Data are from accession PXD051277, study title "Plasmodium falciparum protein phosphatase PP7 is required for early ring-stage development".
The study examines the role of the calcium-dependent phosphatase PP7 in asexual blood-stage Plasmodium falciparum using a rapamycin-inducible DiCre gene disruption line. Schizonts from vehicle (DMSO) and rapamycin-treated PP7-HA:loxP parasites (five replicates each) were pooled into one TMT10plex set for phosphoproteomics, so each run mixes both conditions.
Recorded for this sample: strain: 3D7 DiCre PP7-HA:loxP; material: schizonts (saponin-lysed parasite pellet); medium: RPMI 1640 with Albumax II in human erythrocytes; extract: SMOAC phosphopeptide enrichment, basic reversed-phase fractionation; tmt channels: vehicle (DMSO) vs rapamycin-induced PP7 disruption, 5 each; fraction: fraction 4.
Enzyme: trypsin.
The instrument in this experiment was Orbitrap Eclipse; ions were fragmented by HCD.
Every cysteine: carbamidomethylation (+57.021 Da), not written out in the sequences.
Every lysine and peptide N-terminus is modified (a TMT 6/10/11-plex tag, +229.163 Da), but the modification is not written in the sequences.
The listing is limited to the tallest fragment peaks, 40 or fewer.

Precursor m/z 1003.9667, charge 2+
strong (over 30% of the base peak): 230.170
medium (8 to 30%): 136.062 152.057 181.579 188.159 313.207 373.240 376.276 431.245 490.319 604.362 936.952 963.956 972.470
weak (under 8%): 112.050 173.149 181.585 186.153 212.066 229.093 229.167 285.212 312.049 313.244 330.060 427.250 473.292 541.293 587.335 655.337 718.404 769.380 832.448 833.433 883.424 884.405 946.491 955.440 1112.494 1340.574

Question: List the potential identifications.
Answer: MNNNENDNNNNNK (confidence 0.85)

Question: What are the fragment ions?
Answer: [(230.17, "whole tag"), (376.28, "y1+"), (473.29, "y2-NH3+"), (490.32, "y2+"), (587.34, "y3-NH3+"), (604.36, "y3+"), (718.40, "y4+"), (832.45, "y5+"), (946.49, "y6+")]